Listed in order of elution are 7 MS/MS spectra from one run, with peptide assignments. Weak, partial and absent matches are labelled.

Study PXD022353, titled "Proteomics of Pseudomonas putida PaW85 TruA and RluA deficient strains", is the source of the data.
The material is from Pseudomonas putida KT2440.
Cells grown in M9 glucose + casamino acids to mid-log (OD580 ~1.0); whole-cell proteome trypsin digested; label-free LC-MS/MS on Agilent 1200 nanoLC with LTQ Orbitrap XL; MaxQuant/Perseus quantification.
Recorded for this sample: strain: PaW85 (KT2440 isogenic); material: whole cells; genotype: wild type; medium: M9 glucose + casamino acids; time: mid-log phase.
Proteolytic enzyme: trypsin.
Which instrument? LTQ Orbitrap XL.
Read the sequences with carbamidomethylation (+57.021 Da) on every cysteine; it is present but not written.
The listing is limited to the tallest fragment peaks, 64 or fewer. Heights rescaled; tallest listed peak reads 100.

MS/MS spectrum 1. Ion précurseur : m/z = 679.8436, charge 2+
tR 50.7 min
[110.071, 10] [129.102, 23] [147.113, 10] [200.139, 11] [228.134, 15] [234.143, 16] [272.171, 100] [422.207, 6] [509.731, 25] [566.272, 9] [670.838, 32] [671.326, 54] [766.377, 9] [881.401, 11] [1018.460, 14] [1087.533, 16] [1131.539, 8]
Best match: QVIHDSASVGMSK (high, 90%)
Precursor mass error: +4.9 ppm
Share of listed intensity explained: 69%
Cleavages seen: 7 of 12
Species: Pseudomonas putida
What each peak is: 147.113 [y1]; 234.143 [y2]; 422.207 [y4]; 766.377 [y8]; 881.401 [y9]; 1018.460 [y10]; 509.731 [y10^2]; 1131.539 [y11]; 566.272 [y11^2]; 228.134 [b2]; 129.102 [y1-H2O]; 200.139 [a2]; 670.838 [precursor-H2O^2]; 671.326 [precursor-NH3^2]; 110.071 [imm H]

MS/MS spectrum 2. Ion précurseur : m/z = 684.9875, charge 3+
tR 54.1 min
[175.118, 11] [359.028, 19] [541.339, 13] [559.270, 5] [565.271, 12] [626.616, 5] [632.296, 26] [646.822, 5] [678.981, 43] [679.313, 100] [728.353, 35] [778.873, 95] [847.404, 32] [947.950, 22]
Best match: SASNHTYSTQRGENMTLR (high, 90%)
Precursor mass error: -1.8 ppm
Share of listed intensity explained: 87%
Cleavages seen: 6 of 17
Species: Pseudomonas putida
What each peak is: 175.118 [y1]; 646.822 [y11^2]; 728.353 [y12^2]; 778.873 [y13^2]; 847.404 [y14^2]; 947.950 [y16^2]; 632.296 [y16^3]; 678.981 [precursor-H2O^3]; 679.313 [precursor-NH3^3]

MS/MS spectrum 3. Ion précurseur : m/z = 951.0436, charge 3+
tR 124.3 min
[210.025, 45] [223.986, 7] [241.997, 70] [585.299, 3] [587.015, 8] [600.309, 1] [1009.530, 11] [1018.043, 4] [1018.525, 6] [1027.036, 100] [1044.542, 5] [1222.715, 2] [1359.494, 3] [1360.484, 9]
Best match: none found

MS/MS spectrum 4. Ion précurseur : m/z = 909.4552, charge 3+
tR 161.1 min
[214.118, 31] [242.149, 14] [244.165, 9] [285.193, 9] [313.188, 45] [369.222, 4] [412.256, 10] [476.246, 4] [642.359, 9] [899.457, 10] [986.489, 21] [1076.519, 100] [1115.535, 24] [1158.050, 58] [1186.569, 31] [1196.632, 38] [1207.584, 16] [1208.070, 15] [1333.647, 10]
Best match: GGVVVYPTDSAYALGCQIGDKSAIER (low, 60%)
What each peak is: 1333.647 [y12]; 1158.050 [y21^2]; 1207.584 [y22^2]; 214.118 [b3]; 313.188 [b4]; 412.256 [b5]; 1076.519 [b21^2]; 285.193 [a4]; 242.149 [int. QI]

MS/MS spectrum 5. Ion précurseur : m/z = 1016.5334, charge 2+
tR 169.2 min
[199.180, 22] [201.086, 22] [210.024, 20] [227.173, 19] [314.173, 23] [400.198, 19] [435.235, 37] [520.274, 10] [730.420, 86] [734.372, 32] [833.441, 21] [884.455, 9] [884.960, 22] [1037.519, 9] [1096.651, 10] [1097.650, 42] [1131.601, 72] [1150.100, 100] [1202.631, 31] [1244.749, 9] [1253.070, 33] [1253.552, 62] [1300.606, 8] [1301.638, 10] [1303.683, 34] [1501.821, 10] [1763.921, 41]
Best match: no confident match

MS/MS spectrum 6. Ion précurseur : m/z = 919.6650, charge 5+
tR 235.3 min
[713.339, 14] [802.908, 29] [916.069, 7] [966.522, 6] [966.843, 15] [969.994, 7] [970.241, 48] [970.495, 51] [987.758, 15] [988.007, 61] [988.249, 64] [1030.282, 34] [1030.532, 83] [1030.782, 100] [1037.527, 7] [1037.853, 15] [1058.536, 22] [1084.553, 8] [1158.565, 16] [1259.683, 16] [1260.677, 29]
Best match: unknown

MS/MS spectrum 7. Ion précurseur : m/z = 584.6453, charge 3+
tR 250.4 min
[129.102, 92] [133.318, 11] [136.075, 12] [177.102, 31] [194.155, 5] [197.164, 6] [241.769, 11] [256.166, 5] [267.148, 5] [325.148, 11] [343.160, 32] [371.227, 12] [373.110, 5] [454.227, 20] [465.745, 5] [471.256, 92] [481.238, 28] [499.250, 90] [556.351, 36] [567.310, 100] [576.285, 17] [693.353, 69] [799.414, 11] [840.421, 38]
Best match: unidentified